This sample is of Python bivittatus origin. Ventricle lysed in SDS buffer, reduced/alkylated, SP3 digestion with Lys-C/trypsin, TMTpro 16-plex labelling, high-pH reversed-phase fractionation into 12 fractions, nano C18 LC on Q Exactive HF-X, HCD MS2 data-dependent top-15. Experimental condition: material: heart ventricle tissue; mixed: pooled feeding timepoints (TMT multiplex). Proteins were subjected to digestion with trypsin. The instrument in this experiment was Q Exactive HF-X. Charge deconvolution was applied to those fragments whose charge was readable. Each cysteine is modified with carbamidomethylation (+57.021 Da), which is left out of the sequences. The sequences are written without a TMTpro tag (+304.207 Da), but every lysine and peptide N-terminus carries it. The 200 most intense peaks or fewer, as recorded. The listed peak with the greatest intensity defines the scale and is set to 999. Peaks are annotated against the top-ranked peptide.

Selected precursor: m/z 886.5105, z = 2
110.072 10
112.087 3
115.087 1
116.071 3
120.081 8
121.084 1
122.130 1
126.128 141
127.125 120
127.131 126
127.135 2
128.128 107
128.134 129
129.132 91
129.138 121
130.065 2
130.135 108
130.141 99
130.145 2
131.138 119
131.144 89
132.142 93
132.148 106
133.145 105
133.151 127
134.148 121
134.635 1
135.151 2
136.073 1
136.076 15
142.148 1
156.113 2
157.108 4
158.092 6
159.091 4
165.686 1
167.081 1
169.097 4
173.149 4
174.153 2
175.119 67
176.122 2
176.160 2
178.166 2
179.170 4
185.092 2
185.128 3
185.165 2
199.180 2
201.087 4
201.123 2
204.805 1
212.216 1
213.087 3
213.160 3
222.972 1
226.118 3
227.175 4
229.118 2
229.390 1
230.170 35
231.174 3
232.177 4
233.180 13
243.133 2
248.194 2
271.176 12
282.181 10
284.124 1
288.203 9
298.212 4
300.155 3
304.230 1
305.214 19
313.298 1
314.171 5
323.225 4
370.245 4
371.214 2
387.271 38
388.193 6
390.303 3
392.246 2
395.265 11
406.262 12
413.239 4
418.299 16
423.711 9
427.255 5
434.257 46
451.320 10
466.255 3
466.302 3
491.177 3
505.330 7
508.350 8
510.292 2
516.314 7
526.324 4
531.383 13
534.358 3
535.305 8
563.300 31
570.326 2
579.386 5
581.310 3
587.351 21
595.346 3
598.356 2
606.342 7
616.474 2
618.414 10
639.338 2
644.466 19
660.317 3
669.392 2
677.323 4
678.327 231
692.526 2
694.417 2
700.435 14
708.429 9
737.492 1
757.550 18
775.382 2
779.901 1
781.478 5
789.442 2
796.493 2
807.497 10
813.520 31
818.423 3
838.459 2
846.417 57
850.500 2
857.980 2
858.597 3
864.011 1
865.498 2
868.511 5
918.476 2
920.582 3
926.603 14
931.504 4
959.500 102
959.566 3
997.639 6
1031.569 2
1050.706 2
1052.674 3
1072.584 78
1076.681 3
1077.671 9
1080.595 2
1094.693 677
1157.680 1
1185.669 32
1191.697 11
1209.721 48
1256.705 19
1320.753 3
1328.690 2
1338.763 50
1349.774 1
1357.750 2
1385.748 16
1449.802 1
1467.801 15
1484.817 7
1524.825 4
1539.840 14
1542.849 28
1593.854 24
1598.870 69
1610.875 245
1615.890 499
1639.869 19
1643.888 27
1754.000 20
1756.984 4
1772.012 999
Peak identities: 1772.012: parent, 1094.693: y10, 678.327: b3, 126.128: reporter ion, 128.134: reporter ion, 133.151: reporter ion, 127.131: reporter ion, 134.148: reporter ion, 129.138: reporter ion, 127.125: reporter ion, 131.138: reporter ion, 130.135: reporter ion, 128.128: reporter ion, 132.148: reporter ion, 133.145: reporter ion, 959.500: b6, 130.141: reporter ion, 132.142: reporter ion, 129.132: reporter ion, 131.144: reporter ion, 1072.584: b7, 175.119: y1, 846.417: b5, 1338.763: y12, 1209.721: y11, 434.257: b1, 387.271: y3, 1185.669: b8, 563.300: b2, 813.520: y7, 587.351: y5, 305.214: tag ion, 1256.705: b9, 1385.748: b10, 700.435: y6, 926.603: y8, 271.176: y2-NH3, 406.262: a1, 395.265: internal PAIL, 282.181: internal PAI, 288.203: y2, 1077.671: y10-NH3, 508.350: internal PAILI, 535.305: a2, 516.314: y4, 1484.817: b11, 997.639: y9, 158.092: y1-NH3, 579.386: internal PAILIA, 314.171: internal IAE, 427.255: internal LIAE, 370.245: y3-NH3, 931.504: a6, 298.212: internal AIL, 169.097: internal PA, 201.087: internal AE, 227.175: internal IL, 157.108: y1-H2O, 413.239: internal IAEV, 300.155: internal AEV, 185.128: internal AI, 112.087: immonium R-NH3, 213.087: internal DP, 1320.753: y12-H2O, 818.423: a5, 660.317: b3-H2O, 1076.681: y10-H2O, 213.160: internal VL, 176.122: y1 13C, 130.145: reporter ion, 199.180: internal IL-CO, 570.326: y5-NH3, 229.118: internal EV, 775.382: b4, 201.123: internal EV-CO, 185.165: internal VL-CO, 1357.750: a10, 796.493: y7-NH3, 127.135: reporter ion, 135.151: reporter ion, 185.092: internal DP-CO, 284.124: internal DPA, 1157.680: a8
Top hit: EEDPAILIAEVLR
Confidence in the match: 99%
Other candidates: none
Chemical formula: C73[13C]7H135N17[15N]2O25
Calculated mass: 1771.0052 Da
Intensity explained: 77%
Bonds covered: 12 of 12
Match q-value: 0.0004
Protein: Mitochondrial fission regulator (MTFR1L, A0A9F2RE10)
Residues: 259-271
Observed mass: 1771.006 Da
Stretches of unproven order: none